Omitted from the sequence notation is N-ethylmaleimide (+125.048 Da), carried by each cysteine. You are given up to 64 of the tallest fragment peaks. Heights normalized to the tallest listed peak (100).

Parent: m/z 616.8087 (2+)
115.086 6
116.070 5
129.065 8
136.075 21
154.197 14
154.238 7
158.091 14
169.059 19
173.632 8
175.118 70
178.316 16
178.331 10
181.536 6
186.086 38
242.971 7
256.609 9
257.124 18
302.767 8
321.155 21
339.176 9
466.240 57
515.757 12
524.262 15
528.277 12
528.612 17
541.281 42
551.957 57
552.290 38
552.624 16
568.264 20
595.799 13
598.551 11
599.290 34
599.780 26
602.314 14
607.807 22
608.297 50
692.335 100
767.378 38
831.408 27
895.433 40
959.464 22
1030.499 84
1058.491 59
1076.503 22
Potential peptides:
#1 GQAQRPEGAYR: 0.99
Mods: none
Monoisotopic mass: 1231.6058 Da
Mass error: -2.4 ppm
Share of listed intensity explained: 67%
Bond coverage: 6 of 10
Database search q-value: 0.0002
Observed mass: 1231.603 Da
Peaks accounted for:
115.086 6 unknown
116.070 5 unknown
129.065 8 int GA
136.075 21 imm Y
154.197 14 unknown
154.238 7 unknown
158.091 14 a2
169.059 19 b2-NH3
173.632 8 unknown
175.118 70 y1
178.316 16 unknown
178.331 10 unknown
181.536 6 unknown
186.086 38 b2
242.971 7 unknown
256.609 9 unknown
257.124 18 b3
302.767 8 unknown
321.155 21 y2-NH3
339.176 9 unknown
466.240 57 y4
515.757 12 y9-NH3++
524.262 15 y9++
528.277 12 unknown
528.612 17 unknown
541.281 42 b5
551.957 57 unknown
552.290 38 unknown
552.624 16 unknown
568.264 20 unknown
595.799 13 unknown
598.551 11 unknown
599.290 34 unknown
599.780 26 unknown
602.314 14 unknown
607.807 22 precursor-H2O++
608.297 50 precursor-NH3++
692.335 100 y6
767.378 38 b7
831.408 27 y7-NH3
895.433 40 b9
959.464 22 y8-NH3
1030.499 84 y9-NH3
1058.491 59 b10
1076.503 22 unknown

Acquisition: Organisms in this study: Yarrowia lipolytica and Rhodotorula toruloides. Experimental condition: strain: IFO0880; material: cells; method: label-free data-dependent acquisition, Orbitrap Fusion Lumos. Protease: trypsin. MS2 fragmentation method: HCD.